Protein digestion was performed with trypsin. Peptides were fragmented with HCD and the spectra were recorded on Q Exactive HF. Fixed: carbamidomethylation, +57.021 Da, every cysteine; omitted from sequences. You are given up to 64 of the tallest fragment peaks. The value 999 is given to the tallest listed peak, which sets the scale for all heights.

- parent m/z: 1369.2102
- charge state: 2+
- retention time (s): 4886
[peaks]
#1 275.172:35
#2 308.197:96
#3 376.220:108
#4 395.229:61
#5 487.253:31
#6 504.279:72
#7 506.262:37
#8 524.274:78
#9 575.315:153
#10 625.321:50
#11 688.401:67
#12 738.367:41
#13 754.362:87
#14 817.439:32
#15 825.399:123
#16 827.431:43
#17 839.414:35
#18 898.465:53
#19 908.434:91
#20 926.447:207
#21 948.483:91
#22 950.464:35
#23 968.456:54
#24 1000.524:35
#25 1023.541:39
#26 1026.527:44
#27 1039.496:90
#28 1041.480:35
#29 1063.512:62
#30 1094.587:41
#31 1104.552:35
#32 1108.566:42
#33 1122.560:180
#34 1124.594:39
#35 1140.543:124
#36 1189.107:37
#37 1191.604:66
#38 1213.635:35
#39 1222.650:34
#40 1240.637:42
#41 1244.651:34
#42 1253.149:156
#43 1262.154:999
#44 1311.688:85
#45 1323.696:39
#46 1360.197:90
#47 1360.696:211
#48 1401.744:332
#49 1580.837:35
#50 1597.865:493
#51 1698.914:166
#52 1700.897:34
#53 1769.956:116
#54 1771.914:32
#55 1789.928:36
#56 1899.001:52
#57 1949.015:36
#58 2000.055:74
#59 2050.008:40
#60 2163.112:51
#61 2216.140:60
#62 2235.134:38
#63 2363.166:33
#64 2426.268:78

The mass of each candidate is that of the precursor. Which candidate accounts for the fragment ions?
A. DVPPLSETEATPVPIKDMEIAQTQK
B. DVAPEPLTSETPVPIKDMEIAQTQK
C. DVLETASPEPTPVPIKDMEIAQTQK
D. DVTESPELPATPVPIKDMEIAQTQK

It is A, DVPPLSETEATPVPIKDMEIAQTQK.

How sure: confident
Peak assignments: {"275.172": "y2", "376.220": "y3", "504.279": "y4", "575.315": "y5", "688.401": "y6", "817.439": "y7", "948.483": "y8", "1063.512": "y9", "1191.604": "y10", "1401.744": "y12", "1597.865": "y14", "1698.914": "y15", "1769.956": "y16", "1899.001": "y17", "2000.055": "y18", "1000.524": "y18++", "2216.140": "y20", "1108.566": "y20++", "2426.268": "y22", "1213.635": "y22++", "1262.154": "y23++", "1311.688": "y24++", "738.367": "b7", "839.414": "b8", "968.456": "b9", "1039.496": "b10", "1140.543": "b11", "1789.928": "b17", "2050.008": "b19", "2163.112": "b20", "487.253": "y4-NH3", "1580.837": "y14-NH3", "1253.149": "y23-H2O++", "1771.914": "b17-H2O", "1360.197": "precursor-H2O++", "1360.696": "precursor-NH3++", "308.197": "int PPL", "395.229": "int PPLS", "524.274": "int PPLSE", "625.321": "int PPLSET"}